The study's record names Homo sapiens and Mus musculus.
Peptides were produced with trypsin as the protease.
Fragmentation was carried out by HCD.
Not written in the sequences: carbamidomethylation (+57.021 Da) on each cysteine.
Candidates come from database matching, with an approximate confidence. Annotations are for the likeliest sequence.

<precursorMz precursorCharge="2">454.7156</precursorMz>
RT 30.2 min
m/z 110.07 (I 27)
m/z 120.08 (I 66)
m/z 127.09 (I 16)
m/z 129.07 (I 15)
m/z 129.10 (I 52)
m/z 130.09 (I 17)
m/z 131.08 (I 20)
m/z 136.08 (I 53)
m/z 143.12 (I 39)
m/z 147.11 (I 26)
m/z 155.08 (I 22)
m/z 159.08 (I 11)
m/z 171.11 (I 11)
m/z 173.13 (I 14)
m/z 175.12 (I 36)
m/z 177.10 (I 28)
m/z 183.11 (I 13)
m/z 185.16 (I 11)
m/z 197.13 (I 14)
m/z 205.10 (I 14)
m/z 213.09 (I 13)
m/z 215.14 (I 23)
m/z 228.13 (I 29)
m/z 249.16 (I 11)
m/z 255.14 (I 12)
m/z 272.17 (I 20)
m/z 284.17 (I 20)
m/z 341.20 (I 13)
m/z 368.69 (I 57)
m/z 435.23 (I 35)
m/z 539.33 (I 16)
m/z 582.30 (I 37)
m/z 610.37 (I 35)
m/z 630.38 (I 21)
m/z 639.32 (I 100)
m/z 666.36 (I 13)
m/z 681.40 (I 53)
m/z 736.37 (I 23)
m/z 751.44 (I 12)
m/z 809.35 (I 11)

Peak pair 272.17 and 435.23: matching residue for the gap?
The interval measures 163.06 and matches tyrosine (Y), residue mass 163.06.

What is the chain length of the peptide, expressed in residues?
It has 8 residues.

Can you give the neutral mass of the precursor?
The calculation (m/z − 1.00728) × 2 returns 907.417 Da.

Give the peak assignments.
m/z 120.08: imm(F)
m/z 127.09: int GP-28
m/z 136.08: imm(Y)
m/z 155.08: int GP
m/z 175.12: y1
m/z 177.10: int GF-28
m/z 205.10: int GF
m/z 255.14: y2-17
m/z 272.17: y2
m/z 368.69: y6(2+)
m/z 435.23: y3
m/z 582.30: y4
m/z 639.32: y5

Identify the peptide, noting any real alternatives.
1) DGPGFYPR (prob. 0.99)

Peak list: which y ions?
y1, y2, y3, y4, y5 and y6.